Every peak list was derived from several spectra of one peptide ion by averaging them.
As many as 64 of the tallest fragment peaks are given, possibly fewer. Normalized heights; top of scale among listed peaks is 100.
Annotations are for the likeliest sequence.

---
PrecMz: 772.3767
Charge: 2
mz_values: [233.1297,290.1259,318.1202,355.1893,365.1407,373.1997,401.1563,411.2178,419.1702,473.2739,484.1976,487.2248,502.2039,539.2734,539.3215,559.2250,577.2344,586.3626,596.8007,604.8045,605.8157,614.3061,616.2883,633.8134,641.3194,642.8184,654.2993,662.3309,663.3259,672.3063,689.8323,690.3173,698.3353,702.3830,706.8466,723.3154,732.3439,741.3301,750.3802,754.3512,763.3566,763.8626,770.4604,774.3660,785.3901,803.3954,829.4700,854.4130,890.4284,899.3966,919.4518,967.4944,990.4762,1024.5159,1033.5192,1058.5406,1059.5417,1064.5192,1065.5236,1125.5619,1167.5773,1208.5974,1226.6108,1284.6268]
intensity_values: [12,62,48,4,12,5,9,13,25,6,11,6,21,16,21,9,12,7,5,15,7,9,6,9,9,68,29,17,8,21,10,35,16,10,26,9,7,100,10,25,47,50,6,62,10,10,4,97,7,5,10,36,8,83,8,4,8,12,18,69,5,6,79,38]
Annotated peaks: 411.2178 is y3+ +TYK, 539.2734 is y4+ +Q, 654.2993 is y5+ +D, 741.3301 is y6+ +S, 854.4130 is y7+ +I, 967.4944 is y8+ +L, 1024.5159 is y9+ +G, 1125.5619 is y10+ +T, 1226.6108 is y11+ +T, 706.8466 is y12++ +W, 318.1202 is b2+ +MW, 419.1702 is b3+ +T, 577.2344 is b5+ +TG, 690.3173 is b6+ +L, 803.3954 is b7+ +I, 890.4284 is b8+ +S, 723.3154 is y6-H2O+, 1208.5974 is y11-H2O+, 604.8045 is y11-H2O++, 698.3353 is y12-NH3++, 401.1563 is b3-H2O+, 502.2039 is b4-H2O+, 559.2250 is b5-H2O+, 672.3063 is b6-H2O+, 785.3901 is b7-H2O+, 290.1259 is a2+, 662.3309 is a6+, 763.3566 is parent-H2O++, 373.1997 is TTGL internal, 663.3259 is a6+ iso1, 763.8626 is parent-H2O++ iso1
Peptide: MWTTGLISDQTYK
Confidence: secure, 99%
Close rivals: none
Monoisotopic mass: 1542.7388 Da
Matched intensity: 69%
Bond coverage: 10 of 12
Residues whose order the peaks leave open: T11-K13

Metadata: The biological source of the sample is Zea mays. Fragmentation: CID.